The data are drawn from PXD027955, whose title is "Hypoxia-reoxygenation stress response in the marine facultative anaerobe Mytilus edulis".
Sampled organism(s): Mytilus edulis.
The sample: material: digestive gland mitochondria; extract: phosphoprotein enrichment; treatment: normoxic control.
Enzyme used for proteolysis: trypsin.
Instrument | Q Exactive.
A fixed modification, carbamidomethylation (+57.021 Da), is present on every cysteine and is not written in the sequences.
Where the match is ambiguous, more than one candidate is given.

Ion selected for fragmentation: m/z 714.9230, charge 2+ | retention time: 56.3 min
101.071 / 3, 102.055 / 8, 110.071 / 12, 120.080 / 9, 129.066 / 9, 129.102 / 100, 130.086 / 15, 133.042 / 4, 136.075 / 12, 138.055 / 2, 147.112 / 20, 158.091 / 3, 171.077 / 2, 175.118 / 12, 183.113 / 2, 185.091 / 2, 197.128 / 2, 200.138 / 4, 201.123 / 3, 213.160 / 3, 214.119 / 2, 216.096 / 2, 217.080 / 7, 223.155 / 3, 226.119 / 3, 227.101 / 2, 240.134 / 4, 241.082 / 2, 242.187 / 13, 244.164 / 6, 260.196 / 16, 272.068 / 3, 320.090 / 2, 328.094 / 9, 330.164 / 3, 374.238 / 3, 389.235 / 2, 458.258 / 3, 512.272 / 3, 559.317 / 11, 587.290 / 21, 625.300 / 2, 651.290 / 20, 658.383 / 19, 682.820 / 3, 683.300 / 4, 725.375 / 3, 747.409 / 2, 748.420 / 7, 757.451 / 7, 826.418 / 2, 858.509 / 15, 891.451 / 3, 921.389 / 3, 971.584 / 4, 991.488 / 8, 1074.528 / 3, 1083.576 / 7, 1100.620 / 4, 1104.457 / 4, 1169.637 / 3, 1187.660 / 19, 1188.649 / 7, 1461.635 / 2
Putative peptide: LKSELTVVNANIK - high, 99%
Chemical formula: C63H113N17O20
Cleavages seen: 10 of 12
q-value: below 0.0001
From protein: TOM1-like protein 2,Target of Myb protein 1,TOM1-like protein 1 (MEDL_52278, A0A8S3UB76)
Observed mass: 1427.831 Da
Residues the ladder does not order: L1-K2, N9-A10
Ions assigned:
| m/z | ion |
|---|---|
| 147.112 | y1 |
| 260.196 | y2 |
| 374.238 | y3 |
| 559.317 | y5 |
| 658.383 | y6 |
| 757.451 | y7 |
| 858.509 | y8 |
| 971.584 | y9 |
| 1100.620 | y10 |
| 1187.660 | y11 |
| 242.187 | b2 |
| 458.258 | b4 |
| 1169.637 | b11 |
| 129.102 | y1-H2O |
| 130.086 | y1-NH3 |
| 330.164 | internal SEL |
| 102.055 | immonium E |